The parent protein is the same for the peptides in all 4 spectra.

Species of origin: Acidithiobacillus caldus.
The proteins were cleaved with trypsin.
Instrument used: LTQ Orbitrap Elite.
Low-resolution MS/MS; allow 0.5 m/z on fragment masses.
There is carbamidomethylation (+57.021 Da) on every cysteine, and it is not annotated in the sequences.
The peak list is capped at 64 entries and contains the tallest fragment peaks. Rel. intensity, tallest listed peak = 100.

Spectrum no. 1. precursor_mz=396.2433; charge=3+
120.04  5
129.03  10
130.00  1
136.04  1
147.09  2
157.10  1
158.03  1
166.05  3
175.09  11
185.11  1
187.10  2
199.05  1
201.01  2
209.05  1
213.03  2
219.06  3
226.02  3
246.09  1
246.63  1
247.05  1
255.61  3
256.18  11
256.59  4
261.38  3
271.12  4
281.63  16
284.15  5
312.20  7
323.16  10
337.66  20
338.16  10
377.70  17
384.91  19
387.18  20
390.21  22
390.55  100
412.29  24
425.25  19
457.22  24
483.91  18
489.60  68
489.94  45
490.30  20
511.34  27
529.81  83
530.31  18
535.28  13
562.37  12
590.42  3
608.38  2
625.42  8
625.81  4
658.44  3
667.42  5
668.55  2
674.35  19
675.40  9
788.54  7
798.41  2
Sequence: KNGVLLHIHR
Certainty: almost certain
Fragment matches:
y1+ 175.09
b5++ 256.59
y4++ 281.63
y2+ 312.20
y5++ 338.16
parent-H2O+++ 390.55
y3+ 425.25
y9++ 529.81
y4+ 562.37
b6-NH3+ 608.38
b6+ 625.42
y5-NH3+ 658.44
y6+ 788.54

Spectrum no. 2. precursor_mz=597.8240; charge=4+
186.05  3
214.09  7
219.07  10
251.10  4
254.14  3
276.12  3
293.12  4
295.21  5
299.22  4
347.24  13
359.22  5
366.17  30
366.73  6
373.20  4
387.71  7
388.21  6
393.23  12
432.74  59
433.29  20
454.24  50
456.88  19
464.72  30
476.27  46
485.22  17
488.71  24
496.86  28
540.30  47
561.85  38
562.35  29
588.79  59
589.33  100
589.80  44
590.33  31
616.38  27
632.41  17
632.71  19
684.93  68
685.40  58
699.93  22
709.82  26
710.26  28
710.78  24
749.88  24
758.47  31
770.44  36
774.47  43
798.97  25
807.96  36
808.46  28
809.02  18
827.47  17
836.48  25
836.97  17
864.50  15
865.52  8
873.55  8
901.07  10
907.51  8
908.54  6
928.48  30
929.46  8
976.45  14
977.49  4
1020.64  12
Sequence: ALRLSGGDHLHTGTVVGKLEGDR
Certainty: almost certain
Fragment matches:
y5++ 295.21
y3+ 347.24
y6++ 359.22
y7++ 387.71
b4+ or b9++ 454.24
y4+ 476.27
y15+++ 540.30
y5+ 589.33
y12++ 616.38
y13++ 684.93
b14-H2O++ 699.93
b15-NH3++ or b15-H2O++ 749.88
b15++ 758.47
b8+ 770.44
y7+ 774.47
b16-H2O++ 798.97
b16++ 807.96
b17-H2O++ 827.47
b17++ 836.48
y8+ 873.55
b9+ 907.51
b10+ 1020.64

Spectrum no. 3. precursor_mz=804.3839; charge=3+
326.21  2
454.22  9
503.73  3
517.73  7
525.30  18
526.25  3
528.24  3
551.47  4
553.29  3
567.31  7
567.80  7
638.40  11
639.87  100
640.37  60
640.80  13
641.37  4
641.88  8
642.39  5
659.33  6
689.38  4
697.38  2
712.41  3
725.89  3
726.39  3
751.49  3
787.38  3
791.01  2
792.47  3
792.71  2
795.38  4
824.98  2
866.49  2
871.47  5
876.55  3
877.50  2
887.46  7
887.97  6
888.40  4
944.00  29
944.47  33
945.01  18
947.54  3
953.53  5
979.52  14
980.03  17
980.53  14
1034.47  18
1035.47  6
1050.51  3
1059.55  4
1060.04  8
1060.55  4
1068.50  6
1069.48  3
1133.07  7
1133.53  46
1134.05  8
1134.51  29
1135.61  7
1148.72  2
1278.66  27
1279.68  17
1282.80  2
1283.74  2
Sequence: HTYWAPDYVPLDSDILACFK
Certainty: almost certain
Fragment matches:
y3+ 454.22
b8++ 517.73
y4+ 525.30
y4+ iso1 526.25
b9++ 567.31
y5+ 638.40
y11++ 639.87
b5+ 659.33
y12++ 689.38
y6+ 751.49
y7+ 866.49
b7+ 871.47
b15++ 887.46
b16++ 944.00
y8+ 953.53
b17++ 979.52
b8+ 1034.47
b8+ iso1 1035.47
b18++ 1059.55
y9+ 1068.50
y9+ iso1 1069.48
b19++ 1133.07
b9+ 1133.53
y11+ 1278.66
y11+ iso1 1279.68

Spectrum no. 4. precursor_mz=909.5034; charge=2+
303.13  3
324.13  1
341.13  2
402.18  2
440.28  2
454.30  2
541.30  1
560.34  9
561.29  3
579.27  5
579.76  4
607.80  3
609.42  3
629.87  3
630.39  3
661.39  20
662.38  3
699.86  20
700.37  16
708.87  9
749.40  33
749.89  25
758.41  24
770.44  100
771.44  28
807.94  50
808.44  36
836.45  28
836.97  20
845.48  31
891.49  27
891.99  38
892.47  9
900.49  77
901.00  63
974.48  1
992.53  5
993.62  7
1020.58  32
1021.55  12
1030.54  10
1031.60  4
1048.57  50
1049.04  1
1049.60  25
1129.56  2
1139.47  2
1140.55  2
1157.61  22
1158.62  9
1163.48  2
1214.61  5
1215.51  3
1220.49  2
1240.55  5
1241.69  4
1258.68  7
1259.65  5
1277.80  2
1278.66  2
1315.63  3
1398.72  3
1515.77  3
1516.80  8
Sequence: ALRLSGGDHLHTGTVVGK
Certainty: almost certain
Fragment matches:
y3+ 303.13
b3-NH3+ 324.13
b3+ 341.13
y4+ 402.18
b4+ 454.30
b5+ 541.30
y6+ 560.34
y6+ iso1 561.29
b11++ 579.27
b12++ 629.87
y7+ 661.39
y7+ iso1 662.38
b14-H2O++ 699.86
b14++ 708.87
b15++ 758.41
b8+ 770.44
b8+ iso1 771.44
b16++ 807.94
b17++ 836.45
parent-H2O++ 900.49
a10+ 992.53
b10+ 1020.58
b10+ iso1 1021.55
y10-H2O+ 1030.54
y10+ 1048.57
b11-NH3+ 1140.55
b11+ 1157.61
b11+ iso1 1158.62
y11+ 1163.48
b12-H2O+ 1240.55
b12+ 1258.68
b13+ 1315.63
b14-H2O+ 1398.72
b15+ 1515.77

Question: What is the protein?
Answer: Ribulose bisphosphate carboxylase large chain (cbbL, A0A1E7YS71).

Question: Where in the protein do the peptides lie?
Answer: HTYWAPDYVPLDSDILACFK (14-33), KNGVLLHIHR (278-287), ALRLSGGDHLHTGTVVGK (309-326), ALRLSGGDHLHTGTVVGKLEGDR (309-331).

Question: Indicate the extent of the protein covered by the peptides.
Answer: 11%, that is 53 of 472 residues.